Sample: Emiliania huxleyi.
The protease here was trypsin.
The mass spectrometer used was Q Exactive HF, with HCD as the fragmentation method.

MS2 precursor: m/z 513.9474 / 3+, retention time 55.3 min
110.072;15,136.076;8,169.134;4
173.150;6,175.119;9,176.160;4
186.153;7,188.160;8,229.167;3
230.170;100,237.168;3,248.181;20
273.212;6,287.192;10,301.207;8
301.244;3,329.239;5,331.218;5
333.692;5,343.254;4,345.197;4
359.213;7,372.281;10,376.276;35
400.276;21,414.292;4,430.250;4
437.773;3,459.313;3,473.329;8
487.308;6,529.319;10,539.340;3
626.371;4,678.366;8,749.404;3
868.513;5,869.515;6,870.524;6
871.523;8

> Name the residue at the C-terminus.
K, that is, lysine.

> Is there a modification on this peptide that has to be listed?
Yes, the peptide bears a TMT 6/10/11-plex tag on the N-terminus, oxidation on M6 and a TMT 6/10/11-plex tag on K10.

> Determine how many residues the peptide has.
10 amino acid residues.

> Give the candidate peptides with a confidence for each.
[TMT6plex]-AVYDAM[Oxidation]NGPK[TMT6plex]
Reliability: confident, 99%

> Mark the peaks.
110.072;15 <?>,136.076;8 <Imm-Y>,169.134;4 <?>
173.150;6 <?>,175.119;9 <?>,176.160;4 <?>
186.153;7 <?>,188.160;8 <?>,229.167;3 <?>
230.170;100 <whole tag>,237.168;3 <y2^2>,248.181;20 <?>
273.212;6 <a1>,287.192;10 <?>,301.207;8 <b1>
301.244;3 <?>,329.239;5 <?>,331.218;5 <?>
333.692;5 <?>,343.254;4 <?>,345.197;4 <?>
359.213;7 <?>,372.281;10 <a2>,376.276;35 <y1>
400.276;21 <b2>,414.292;4 <?>,430.250;4 <?>
437.773;3 <?>,459.313;3 <?>,473.329;8 <y2>
487.308;6 <?>,529.319;10 <?>,539.340;3 <?>
626.371;4 <?>,678.366;8 <b4>,749.404;3 <b5>
868.513;5 <?>,869.515;6 <?>,870.524;6 <?>
871.523;8 <?>

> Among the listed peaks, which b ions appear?
b1, b2, b4 and b5.